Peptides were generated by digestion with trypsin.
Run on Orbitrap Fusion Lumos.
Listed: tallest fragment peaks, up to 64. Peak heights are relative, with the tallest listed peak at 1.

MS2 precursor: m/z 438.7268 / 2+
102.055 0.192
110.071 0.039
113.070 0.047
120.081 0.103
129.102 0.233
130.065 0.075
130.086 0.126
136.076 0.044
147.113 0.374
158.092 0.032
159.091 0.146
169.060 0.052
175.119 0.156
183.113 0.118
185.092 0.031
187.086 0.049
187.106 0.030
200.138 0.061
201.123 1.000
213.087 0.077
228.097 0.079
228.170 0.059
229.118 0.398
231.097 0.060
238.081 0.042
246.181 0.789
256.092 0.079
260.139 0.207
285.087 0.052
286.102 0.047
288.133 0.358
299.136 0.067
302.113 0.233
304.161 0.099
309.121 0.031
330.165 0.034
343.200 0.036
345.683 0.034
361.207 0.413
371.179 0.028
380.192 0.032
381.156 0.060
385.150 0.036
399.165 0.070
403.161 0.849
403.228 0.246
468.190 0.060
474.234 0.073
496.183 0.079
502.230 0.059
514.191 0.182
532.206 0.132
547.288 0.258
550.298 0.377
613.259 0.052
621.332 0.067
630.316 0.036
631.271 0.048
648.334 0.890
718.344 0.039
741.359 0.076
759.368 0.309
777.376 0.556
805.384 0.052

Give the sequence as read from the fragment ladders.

With a charge of 2+, the precursor at m/z 438.7268 amounts to 875.439 Da as a neutral molecule.

y ions, from the C-terminus, starting at water plus a proton (19.018):
y1 147.113: +128.095 = K
y2 246.181: +99.068 = V
y3 361.207: +115.026 = D
y4 547.288: +186.081 = W
y5 648.334: +101.046 = T
y6 777.376: +129.042 = E
Step from the final y ion to the whole peptide (MH+): 99.07 = V

b series, read from the N-terminus, starting from a proton (1.007):
b2 229.118: +228.111 = possibly D + L/I, or E + V, or M + P (order not shown)
b3 330.165: +101.047 = T
b5 631.271: +301.106 = possibly D + W (order not shown)
From the last b ion to the whole peptide (MH+, less water): 227.16 = possibly K + V (order not shown)

Match = VETWDVK, mass (calc.) = 875.439 Da.

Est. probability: 0.99
Fragment matches: 147.113 y(1); 246.181 y(2); 361.207 y(3); 547.288 y(4); 648.334 y(5); 777.376 y(6); 229.118 b(2); 330.165 b(3); 631.271 b(5); 129.102 y(1)-H2O; 130.086 y(1)-NH3; 228.170 y(2)-H2O; 343.200 y(3)-H2O; 759.368 y(6)-H2O; 613.259 b(5)-H2O; 201.123 a(2); 213.087 internal ET-H2O; 231.097 internal ET; 260.139 internal TW-CO; 288.133 internal TW; 302.113 internal WD; 385.150 internal TWD-H2O; 403.161 internal TWD; 502.230 internal TWDV; 532.206 internal ETWD; 102.055 imm(E); 159.091 imm(W)